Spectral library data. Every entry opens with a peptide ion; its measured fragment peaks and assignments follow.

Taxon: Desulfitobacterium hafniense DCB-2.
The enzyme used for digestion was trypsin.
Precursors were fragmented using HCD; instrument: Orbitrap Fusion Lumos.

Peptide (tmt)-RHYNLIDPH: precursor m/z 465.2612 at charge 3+
110.072 485 imm. H
116.072 31
136.077 136 imm. Y
141.140 22
156.078 999 y1
162.104 21
166.063 67
191.131 25
200.141 30
207.126 56
230.173 50 tag ion
235.121 717 y2-H2O
239.661 33
248.174 19
253.132 449 y2
253.658 36 b2-NH3++
262.172 38 b2++
278.116 38 YN internal
301.133 27 HY internal
321.194 24
329.707 46
335.191 40 b3-NH3++
343.705 53 b3++
344.253 63
352.218 25
365.225 22
369.249 39
369.702 38
378.216 83
386.276 67 b1
386.729 173
392.213 302 b4-NH3++
400.726 535 b4++
426.245 24
434.759 45
443.271 541
447.319 23
448.756 50 b5-NH3++
456.776 29
457.269 220 b5++
478.314 27
482.787 20
499.814 88
506.309 169 b2-NH3
513.319 25
513.813 78 b6++
522.325 27
528.339 26
535.333 52
562.813 32 b7-NH3++
571.325 322 b7++
571.827 338 b7++ M+1
669.374 44 b3-NH3
783.418 76 b4-NH3
800.444 118 b4
868.505 19
885.534 102 a5
896.504 26 b5-NH3
912.532 24
913.529 75 b5
983.514 47
984.514 104
987.523 54
1141.641 19 b7
Confidence: 0.99